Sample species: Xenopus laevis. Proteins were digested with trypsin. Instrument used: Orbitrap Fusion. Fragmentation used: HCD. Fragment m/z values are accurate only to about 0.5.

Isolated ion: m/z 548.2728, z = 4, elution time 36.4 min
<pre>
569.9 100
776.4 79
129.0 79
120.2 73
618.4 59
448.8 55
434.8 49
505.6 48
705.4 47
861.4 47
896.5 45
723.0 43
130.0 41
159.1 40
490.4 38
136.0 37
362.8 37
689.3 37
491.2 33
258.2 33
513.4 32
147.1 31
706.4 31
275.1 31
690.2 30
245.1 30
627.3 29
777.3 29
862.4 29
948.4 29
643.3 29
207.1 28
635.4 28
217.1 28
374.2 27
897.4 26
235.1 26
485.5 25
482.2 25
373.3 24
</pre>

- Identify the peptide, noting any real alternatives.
  DGKPRGDAVIEFESAEDVQK
Estimated confidence: 99%

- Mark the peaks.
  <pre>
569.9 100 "b(11)++"
776.4 79 "y(7)"
129.0 79 "none"
120.2 73 "imm(F)"
618.4 59 "y(5)"
448.8 55 "b(9)++"
434.8 49 "none"
505.6 48 "b(10)++"
705.4 47 "none"
861.4 47 "none"
896.5 45 "b(9)"
723.0 43 "none"
130.0 41 "none"
159.1 40 "none"
490.4 38 "none"
136.0 37 "none"
362.8 37 "none"
689.3 37 "y(6)"
491.2 33 "none"
258.2 33 "none"
513.4 32 "none"
147.1 31 "y(1)"
706.4 31 "none"
275.1 31 "y(2)"
690.2 30 "none"
245.1 30 "y(4)++"
627.3 29 "none"
777.3 29 "y(7) M+1"
862.4 29 "none"
948.4 29 "none"
643.3 29 "b(12)++"
207.1 28 "none"
635.4 28 "none"
217.1 28 "none"
374.2 27 "y(3)"
897.4 26 "b(9) M+1"
235.1 26 "none"
485.5 25 "none"
482.2 25 "none"
373.3 24 "none"
</pre>